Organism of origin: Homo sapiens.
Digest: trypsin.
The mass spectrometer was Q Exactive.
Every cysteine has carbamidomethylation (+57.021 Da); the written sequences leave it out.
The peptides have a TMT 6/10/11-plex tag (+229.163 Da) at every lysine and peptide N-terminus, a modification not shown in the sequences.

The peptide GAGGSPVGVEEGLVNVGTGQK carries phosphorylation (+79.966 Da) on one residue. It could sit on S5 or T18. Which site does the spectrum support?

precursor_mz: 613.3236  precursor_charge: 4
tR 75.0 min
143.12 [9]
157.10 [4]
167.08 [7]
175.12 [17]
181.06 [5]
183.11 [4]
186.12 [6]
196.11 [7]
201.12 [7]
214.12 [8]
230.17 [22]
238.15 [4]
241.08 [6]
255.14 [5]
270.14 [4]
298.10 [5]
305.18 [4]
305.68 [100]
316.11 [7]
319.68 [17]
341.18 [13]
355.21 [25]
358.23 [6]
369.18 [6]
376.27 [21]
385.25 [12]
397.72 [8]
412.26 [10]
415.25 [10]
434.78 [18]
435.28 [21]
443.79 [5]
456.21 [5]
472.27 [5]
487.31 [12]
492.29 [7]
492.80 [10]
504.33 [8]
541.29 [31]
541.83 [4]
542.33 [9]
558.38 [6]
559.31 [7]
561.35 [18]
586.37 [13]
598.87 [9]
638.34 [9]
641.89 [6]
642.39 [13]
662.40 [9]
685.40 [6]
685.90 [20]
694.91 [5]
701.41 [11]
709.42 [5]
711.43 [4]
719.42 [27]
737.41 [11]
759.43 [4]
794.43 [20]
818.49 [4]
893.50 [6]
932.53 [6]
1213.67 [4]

When tested against y4 at 662.40, y5 at 719.42 and y7 at 932.53, the placement at S5 holds and the placement at T18 does not. site: S5 | peptide: GAGGS[+79.9663]PVGVEEGLVNVGTGQK.

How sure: high
Peak identities: 541.29 b5-H3PO4, 719.42 y5, 230.17 tag ion, 376.27 y1, 794.43 b8-H3PO4, 561.35 y3, 487.31 y2-NH3, 701.41 y5-H2O, 737.41 b7-H3PO4, 415.25 b3, 638.34 b6-H3PO4, 662.40 y4, 504.33 y2, 316.11 internal EEG, 932.53 y7, 358.23 b2, 893.50 b9-H3PO4, 298.10 internal EEG-H2O, 472.27 b4, 818.49 y6